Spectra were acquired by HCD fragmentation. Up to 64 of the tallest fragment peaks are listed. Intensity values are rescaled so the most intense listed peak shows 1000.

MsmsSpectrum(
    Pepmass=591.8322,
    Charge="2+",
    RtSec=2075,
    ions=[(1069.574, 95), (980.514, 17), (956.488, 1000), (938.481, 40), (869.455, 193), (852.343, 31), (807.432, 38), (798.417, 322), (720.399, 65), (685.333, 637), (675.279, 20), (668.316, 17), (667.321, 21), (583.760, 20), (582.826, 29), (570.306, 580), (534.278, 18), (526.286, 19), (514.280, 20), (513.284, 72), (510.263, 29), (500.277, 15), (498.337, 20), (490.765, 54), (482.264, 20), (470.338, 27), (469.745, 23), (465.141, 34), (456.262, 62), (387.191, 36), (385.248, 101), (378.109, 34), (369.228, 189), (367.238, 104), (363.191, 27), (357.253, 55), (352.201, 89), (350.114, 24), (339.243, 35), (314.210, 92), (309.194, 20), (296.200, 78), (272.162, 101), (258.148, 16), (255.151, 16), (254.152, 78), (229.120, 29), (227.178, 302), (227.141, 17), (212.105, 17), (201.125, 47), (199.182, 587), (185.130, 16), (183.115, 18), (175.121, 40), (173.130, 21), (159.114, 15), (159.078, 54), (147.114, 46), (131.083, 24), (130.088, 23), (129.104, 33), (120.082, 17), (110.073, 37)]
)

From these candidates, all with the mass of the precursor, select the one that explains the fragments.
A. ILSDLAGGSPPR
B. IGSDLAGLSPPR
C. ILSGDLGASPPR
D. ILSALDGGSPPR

D, which is ILSALDGGSPPR.

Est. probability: 99%
Interpreted peaks: y10 at 956.488, y7 at 685.333, a2 at 199.182, y6 at 570.306, y8 at 798.417, b2 at 227.178, y9 at 869.455, y3 at 369.228, b4-18 at 367.238, b4 at 385.248, internal LSA at 272.162, y11 at 1069.574, b3 at 314.210, y3-17 at 352.201, b3-18 at 296.200, internal LSA-18 at 254.152, y5 at 513.284, y4 at 456.262, a4 at 357.253, internal SA at 159.078, internal LS at 201.125, y10-18 at 938.481, y1 at 175.121, internal SALD at 387.191, internal LD at 229.120, p-18^2 at 582.826, a5 at 470.338, internal SA-28 at 131.083, y10-18^2 at 469.745, y7-18 at 667.321, internal LS-28 at 173.130, b5 at 498.337, y11-18^2 at 526.286, internal LS-18 at 183.115, internal AL at 185.130, y2-17 at 255.151